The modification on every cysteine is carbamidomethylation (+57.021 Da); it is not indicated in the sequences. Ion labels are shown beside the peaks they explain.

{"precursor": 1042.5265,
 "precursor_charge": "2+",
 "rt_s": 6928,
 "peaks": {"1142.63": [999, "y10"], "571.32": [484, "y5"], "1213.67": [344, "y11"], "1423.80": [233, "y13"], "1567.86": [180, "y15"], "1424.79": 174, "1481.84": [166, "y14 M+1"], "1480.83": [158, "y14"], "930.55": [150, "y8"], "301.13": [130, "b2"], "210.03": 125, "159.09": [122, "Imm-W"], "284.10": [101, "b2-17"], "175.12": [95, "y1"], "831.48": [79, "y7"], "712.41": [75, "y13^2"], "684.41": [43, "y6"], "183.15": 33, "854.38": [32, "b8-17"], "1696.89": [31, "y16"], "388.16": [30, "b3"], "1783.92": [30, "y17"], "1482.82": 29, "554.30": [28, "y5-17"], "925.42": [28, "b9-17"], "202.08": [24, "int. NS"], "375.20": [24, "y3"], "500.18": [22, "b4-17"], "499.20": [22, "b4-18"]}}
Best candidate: WNSESGPIAPDVFIPVAER
Certainty: secure
Modified residues: none | Elemental formula: C95H142N24O29 | Theoretical neutral mass: 2083.0375 Da | Share of listed intensity explained: 91% | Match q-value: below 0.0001 | Measured neutral mass: 2083.038 Da

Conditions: Digested with trypsin. Acquired on Q Exactive.